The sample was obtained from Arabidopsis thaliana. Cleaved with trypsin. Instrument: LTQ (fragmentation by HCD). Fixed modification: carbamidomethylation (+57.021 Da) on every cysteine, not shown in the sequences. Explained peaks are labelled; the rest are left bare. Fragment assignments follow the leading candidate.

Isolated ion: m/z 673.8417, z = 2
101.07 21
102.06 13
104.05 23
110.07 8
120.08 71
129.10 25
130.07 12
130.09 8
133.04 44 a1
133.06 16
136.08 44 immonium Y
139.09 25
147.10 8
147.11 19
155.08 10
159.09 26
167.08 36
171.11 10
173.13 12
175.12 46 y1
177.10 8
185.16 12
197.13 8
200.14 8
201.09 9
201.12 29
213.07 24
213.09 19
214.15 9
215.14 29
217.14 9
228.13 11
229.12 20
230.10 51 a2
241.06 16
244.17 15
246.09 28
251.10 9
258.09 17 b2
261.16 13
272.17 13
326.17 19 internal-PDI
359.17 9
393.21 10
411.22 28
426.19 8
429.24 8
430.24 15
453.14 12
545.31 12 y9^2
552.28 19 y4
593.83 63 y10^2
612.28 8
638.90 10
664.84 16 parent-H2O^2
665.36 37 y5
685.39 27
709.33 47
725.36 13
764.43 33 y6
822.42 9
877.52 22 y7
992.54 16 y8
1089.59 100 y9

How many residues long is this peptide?
Its length is 11 residues.

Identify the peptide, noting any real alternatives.
CPPDIVLYVDR
Reliability: very high, 99%

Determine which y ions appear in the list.
y1, y4, y5, y6, y7, y8, y9 and y10.